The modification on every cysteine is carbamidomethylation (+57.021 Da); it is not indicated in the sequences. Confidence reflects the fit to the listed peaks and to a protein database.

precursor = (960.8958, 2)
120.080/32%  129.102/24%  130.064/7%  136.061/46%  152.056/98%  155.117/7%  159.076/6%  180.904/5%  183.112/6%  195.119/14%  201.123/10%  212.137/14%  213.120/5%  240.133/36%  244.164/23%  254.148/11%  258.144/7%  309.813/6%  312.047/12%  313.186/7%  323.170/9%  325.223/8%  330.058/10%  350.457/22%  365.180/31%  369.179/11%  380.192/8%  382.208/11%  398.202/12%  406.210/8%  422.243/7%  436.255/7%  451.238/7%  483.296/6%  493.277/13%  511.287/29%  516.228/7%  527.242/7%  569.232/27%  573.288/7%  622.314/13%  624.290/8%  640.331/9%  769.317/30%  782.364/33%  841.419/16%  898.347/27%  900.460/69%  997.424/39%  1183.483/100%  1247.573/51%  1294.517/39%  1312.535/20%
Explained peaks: y2 244.164 | y5 569.232 | y7 769.317 | y8 898.347 | y9 997.424 | y11 1183.483 | y12 1312.535 | b2 159.076 | y1-H2O 129.102 | y3-H3PO4 313.186 | y12-H2O 1294.517 | b3-H2O 254.148 | b5-H3PO4 398.202 | b6-H3PO4 511.287 | b7-H3PO4 640.331 | int SLG-H2O 240.133 | int SLG 258.144
Assignment: ASLGS[Phospho]LEGEVEAEASS[Phospho]PK, strong; or ASLGS[Phospho]LEGEVEAEAS[Phospho]SPK, very weak
Elemental formula: C73H123N19O37P2
Monoisotopic mass: 1919.7803 Da
Protein's organism: Mus musculus
Residues whose order the peaks leave open: A1-S2, L3-L6, G8-E9, A12-E13, A14-S16, P17-K18

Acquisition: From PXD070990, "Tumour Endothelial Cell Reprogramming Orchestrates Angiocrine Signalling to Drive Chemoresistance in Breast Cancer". The sample analysed here came from Mus musculus. Sample details: strain: MMTV-PyMT tumour-derived cancer cells; material: cultured tumour epithelial cells; time: 2 days; extract: phosphopeptides (TiO2 enrichment). The peptides come from proteins digested with trypsin. Note that the instrument was Q Exactive.